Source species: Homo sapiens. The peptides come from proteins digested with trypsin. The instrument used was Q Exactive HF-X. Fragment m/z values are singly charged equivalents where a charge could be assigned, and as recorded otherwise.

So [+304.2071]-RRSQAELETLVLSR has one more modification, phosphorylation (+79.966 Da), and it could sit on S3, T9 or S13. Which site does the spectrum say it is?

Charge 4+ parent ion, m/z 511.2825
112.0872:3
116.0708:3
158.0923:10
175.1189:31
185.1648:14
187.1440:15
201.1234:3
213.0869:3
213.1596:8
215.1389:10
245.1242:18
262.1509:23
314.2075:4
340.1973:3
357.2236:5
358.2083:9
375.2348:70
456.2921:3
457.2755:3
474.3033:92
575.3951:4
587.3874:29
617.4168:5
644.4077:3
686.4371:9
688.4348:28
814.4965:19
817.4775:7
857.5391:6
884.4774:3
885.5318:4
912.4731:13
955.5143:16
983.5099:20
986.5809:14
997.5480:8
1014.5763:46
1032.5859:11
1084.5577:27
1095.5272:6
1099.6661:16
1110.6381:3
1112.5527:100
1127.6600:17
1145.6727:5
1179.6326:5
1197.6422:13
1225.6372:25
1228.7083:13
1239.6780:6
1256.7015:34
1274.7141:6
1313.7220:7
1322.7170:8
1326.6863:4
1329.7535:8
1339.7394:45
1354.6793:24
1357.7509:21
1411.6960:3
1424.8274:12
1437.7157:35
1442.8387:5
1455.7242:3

y6 at 688.4348, b6 at 1112.5527 and b7 at 1225.6372 can be explained by S3 but not by T9. y3 at 375.2348, y4 at 474.3033 and b6 at 1112.5527 can be matched with the modification on S3, but not with it on S13. The site of modification is S3; the peptide is [+304.2071]-RRS[+79.9663]QAELETLVLSR.

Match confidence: near certain
Peak annotations:
| m/z | ion |
|---|---|
| 1112.5527 | b6 |
| 474.3033 | y4 |
| 375.2348 | y3 |
| 1014.5763 | b6-98 |
| 1437.7157 | b9-18 |
| 1256.7015 | b8-98 |
| 175.1189 | y1 |
| 587.3874 | y5 |
| 688.4348 | y6 |
| 1084.5577 | a6 |
| 1225.6372 | b7 |
| 1354.6793 | b8 |
| 262.1509 | y2 |
| 1357.7509 | b9-98 |
| 983.5099 | b5 |
| 814.4965 | b4-98 |
| 245.1242 | y2-17 |
| 1127.6600 | b7-98 |
| 955.5143 | a5 |
| 187.1440 | int TL-28 |
| 185.1648 | int LV-28 |
| 1197.6422 | a7 |
| 912.4731 | b4 |
| 158.0923 | y1-17 |
| 215.1389 | int TL |
| 358.2083 | y3-17 |
| 686.4371 | b3-98 |
| 213.1596 | int LV |
| 817.4775 | y7 |
| 1095.5272 | b6-17 |
| 617.4168 | b2 |
| 357.2236 | y3-18 |
| 885.5318 | b5-98 |
| 1326.6863 | a8 |
| 314.2075 | int TLV |
| 1455.7242 | b9 |
| 457.2755 | y4-17 |
| 456.2921 | y4-18 |
| 201.1234 | int LS |
| 884.4774 | a4 |
| 112.0872 | imm(R-17) |